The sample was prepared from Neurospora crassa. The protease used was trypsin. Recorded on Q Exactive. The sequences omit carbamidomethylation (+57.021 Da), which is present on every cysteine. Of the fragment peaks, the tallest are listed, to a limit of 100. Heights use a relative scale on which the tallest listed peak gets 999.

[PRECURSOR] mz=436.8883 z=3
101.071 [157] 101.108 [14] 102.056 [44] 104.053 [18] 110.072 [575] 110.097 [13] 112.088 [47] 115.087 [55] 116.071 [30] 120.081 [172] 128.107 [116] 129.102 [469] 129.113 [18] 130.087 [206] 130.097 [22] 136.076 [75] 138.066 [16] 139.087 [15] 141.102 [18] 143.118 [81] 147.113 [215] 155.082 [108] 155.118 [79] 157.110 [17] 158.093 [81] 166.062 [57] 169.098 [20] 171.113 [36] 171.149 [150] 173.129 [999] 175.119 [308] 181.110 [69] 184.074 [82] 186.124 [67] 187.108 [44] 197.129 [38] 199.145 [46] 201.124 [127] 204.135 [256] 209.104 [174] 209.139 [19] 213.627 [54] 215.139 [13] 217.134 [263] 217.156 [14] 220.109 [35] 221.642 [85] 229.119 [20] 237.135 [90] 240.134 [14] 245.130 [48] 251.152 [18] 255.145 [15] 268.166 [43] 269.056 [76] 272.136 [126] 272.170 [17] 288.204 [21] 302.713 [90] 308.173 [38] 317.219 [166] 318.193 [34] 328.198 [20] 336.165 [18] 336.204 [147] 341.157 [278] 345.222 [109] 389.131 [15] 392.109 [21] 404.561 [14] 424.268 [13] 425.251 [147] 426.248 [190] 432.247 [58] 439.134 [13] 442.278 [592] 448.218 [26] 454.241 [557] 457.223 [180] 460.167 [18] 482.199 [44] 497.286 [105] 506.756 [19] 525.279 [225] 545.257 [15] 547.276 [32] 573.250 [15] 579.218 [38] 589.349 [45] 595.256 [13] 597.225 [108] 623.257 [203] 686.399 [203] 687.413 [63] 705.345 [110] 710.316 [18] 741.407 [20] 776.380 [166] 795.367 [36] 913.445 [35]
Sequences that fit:
- RDS[+79.9663]IAPFPGLR 99%
Molecular formula: C55H90N17O18P; Intensity explained: 32%; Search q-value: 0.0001; Source protein: Nonselective cation channel protein (NCU00503, Q7SE70); Residues: 697-707; Organism: Neurospora crassa; Observed mass: 1307.643 Da; Order not fixed by the main ion series: R1-D2, I4-A5
Fragment matches: 112.088 (imm(R-NH3)), 120.081 (imm(F)), 129.113 (a1), 157.110 (y1-H2O), 158.093 (y1-NH3), 175.119 (y1), 221.642 (y4++), 268.166 (PGL internal), 272.136 (b2), 288.204 (y2), 328.198 (y3-NH3), 341.157 (b3-H3PO4), 345.222 (y3), 424.268 (y4-H2O), 425.251 (y4-NH3), 439.134 (b3), 442.278 (y4), 454.241 (b4-H3PO4), 525.279 (b5-H3PO4), 589.349 (y5), 623.257 (b5), 686.399 (y6)